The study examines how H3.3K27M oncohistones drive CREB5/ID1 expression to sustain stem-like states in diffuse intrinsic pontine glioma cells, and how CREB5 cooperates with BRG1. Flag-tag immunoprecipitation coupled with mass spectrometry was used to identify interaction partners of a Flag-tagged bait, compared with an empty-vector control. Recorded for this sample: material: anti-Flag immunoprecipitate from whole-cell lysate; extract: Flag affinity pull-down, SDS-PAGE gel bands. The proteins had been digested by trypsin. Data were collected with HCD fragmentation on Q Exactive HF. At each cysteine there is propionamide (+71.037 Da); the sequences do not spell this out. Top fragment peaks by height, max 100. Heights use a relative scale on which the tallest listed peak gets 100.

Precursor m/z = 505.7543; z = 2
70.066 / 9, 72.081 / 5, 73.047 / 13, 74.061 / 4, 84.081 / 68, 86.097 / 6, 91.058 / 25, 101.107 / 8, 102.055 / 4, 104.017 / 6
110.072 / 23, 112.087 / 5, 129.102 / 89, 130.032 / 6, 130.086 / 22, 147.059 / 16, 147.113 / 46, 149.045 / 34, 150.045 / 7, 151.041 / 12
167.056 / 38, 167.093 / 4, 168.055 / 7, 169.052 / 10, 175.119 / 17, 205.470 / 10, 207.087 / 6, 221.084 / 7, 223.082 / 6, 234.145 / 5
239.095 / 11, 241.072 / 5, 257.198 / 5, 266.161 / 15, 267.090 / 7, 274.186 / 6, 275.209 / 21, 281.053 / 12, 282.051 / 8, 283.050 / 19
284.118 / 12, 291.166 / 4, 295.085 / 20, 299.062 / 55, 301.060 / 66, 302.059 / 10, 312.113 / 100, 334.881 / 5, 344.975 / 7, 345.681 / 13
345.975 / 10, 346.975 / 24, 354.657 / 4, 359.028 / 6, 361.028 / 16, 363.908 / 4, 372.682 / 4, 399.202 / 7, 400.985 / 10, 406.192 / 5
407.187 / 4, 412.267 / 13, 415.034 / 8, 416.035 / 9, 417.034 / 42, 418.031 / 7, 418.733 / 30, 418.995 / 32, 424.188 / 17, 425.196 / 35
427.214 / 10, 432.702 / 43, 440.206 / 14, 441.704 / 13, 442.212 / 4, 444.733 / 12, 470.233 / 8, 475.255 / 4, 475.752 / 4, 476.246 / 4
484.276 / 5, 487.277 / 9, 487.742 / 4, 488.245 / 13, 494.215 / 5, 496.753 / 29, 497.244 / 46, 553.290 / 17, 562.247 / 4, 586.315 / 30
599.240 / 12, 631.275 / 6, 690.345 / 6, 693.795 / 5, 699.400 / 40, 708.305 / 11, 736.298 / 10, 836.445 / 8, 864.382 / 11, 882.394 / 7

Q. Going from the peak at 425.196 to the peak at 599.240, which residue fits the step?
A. Gap of 174.044 observed, consistent with residue mass 174.046 for cysteine (C) with propionamide.

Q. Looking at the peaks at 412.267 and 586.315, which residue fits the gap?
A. The separation is 174.048, consistent with cysteine (C) with propionamide at residue mass 174.046.

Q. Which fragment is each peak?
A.
  84.081 imm. K-NH3
  86.097 imm. L/I
  101.107 imm. K
  110.072 imm. H
  129.102 y1-H2O
  130.086 y1-NH3
  147.059 a1
  147.113 y1
  257.198 y2-H2O
  275.209 y2
  284.118 a2
  312.113 b2
  407.187 b3-H2O
  412.267 y3
  418.733 y6++
  424.188 b6-NH3++
  425.196 b3
  432.702 b6++
  440.206 int. CHK
  496.753 precursor-H2O++
  497.244 precursor-NH3++
  553.290 int. ICHK
  586.315 y4
  599.240 b4
  699.400 y5
  708.305 a5
  736.298 b5
  836.445 y6
  864.382 b6

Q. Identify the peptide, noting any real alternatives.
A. CHICHKK (confidence 0.99)